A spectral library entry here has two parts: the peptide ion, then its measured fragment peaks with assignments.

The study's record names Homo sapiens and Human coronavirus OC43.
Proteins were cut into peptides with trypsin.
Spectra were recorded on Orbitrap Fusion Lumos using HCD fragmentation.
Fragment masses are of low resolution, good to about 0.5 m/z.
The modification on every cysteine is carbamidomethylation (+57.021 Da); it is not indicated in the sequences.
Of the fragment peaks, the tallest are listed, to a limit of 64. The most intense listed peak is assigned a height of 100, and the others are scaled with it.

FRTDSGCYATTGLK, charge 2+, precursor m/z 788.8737
• 136.2|24.3% [Y immonium]
• 145.1|18.8%
• 147.2|71.6% [y1+]
• 157.1|33.3%
• 175.0|19.0%
• 185.2|60.3%
• 186.1|20.2%
• 242.5|19.4%
• 260.2|57.2% [y2+]
• 284.2|21.3%
• 287.1|20.5% [b2-NH3+]
• 317.2|61.8% [y3+]
• 384.7|18.8%
• 418.4|44.9% [y4+]
• 482.4|56.5%
• 519.3|25.7% [y5+]
• 520.3|100.0% [b4+]
• 529.7|28.9% [b9++ or y10++]
• 571.3|18.4%
• 580.6|21.2%
• 590.4|21.1% [y6+]
• 595.4|39.5%
• 604.5|22.1%
• 607.7|34.1%
• 613.1|22.8%
• 622.2|18.7%
• 628.9|18.1%
• 650.7|21.2%
• 669.7|19.1%
• 673.6|19.0%
• 681.2|21.7%
• 709.1|17.7%
• 729.7|19.7%
• 730.6|28.1%
• 731.5|27.9%
• 738.9|28.4%
• 739.7|65.1%
• 740.4|48.2%
• 749.3|32.7%
• 750.0|19.0%
• 759.9|18.2%
• 762.0|21.9%
• 767.2|80.3%
• 779.7|51.8% [precursor-H2O++]
• 780.5|67.7%
• 824.3|21.8% [b7+]
• 987.2|39.8% [b8+]
• 991.4|18.8%
• 998.1|38.4%
• 1057.5|42.9% [y10+]
• 1058.3|24.4%
• 1058.9|35.6%
• 1131.9|20.8%
• 1159.4|35.5% [b10+]
• 1160.6|18.2%
• 1216.8|20.9%
• 1232.5|29.8% [a11+]
• 1260.5|28.2% [b11+]
• 1273.4|28.8% [y12+]
• 1317.6|91.1% [b12+]
• 1318.5|21.2% [b12+ iso1]
• 1402.7|23.4% [a13+]
• 1403.8|27.9%
• 1430.6|55.1% [b13+]
ID confidence: 99%